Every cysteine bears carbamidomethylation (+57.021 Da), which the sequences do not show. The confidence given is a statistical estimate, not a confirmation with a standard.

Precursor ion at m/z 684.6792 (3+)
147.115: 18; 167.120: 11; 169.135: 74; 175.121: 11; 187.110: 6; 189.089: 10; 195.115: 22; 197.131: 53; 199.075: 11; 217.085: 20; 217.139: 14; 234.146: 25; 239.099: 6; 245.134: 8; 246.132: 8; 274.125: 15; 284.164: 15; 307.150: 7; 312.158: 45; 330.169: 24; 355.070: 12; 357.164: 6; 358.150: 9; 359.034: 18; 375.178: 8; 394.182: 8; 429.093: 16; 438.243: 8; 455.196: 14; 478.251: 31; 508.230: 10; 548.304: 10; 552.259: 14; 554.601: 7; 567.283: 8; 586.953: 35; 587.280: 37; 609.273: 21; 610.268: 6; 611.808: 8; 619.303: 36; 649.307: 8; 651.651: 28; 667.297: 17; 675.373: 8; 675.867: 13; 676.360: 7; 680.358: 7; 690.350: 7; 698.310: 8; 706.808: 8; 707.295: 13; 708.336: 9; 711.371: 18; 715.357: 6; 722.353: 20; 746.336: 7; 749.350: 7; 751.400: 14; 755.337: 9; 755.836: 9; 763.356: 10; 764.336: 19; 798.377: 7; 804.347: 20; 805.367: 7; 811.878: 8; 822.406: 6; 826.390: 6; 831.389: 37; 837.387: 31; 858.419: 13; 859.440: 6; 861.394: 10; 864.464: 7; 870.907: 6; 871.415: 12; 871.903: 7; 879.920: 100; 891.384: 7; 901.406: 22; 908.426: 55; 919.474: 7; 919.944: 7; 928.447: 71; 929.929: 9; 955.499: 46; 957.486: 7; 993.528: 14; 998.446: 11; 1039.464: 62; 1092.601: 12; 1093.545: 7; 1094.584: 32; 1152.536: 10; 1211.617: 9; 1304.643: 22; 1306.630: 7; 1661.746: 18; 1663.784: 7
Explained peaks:
| m/z | ion |
|---|---|
| 147.115 | y1 |
| 234.146 | y2 |
| 548.304 | y5 |
| 711.371 | y6 |
| 858.419 | y7 |
| 955.499 | y8 |
| 478.251 | y8++ |
| 1304.643 | y11 |
| 1661.746 | y14 |
| 831.389 | y14++ |
| 879.920 | y15++ |
| 928.447 | y16++ |
| 619.303 | y16+++ |
| 651.651 | y17+++ |
| 197.131 | b2 |
| 708.336 | y12-H2O++ |
| 870.907 | y15-H2O++ |
| 871.415 | y15-NH3++ |
| 919.944 | y16-NH3++ |
| 901.406 | b16-NH3++ |
| 169.135 | a2 |
| 455.196 | int. PPME |
| 609.273 | int. PFYSN |
| 649.307 | int. PPPPME |
| 722.353 | int. PFYSNI |
Peptide matches:
#1 VPPPPMEPDHPFYSNISK, 0.99
Chemical formula: C95H138N22O27S; Monoisotopic mass: 2050.9822 Da; Error: +16.3 ppm; Intensity explained: 42%; Bonds covered: 11 of 17; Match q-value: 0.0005; Cleavage: one end was not made by the enzyme; Residues the ladder does not order: P5-E7, P8-H10, S14-I16

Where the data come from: The analysed material came from Homo sapiens. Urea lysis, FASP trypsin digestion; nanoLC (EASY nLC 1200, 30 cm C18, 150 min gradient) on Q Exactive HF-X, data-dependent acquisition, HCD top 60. Experimental condition: strain: HK-2; material: cells; treatment: sodium oxalate. Proteins were cut into peptides with trypsin. How were the ions fragmented? By HCD.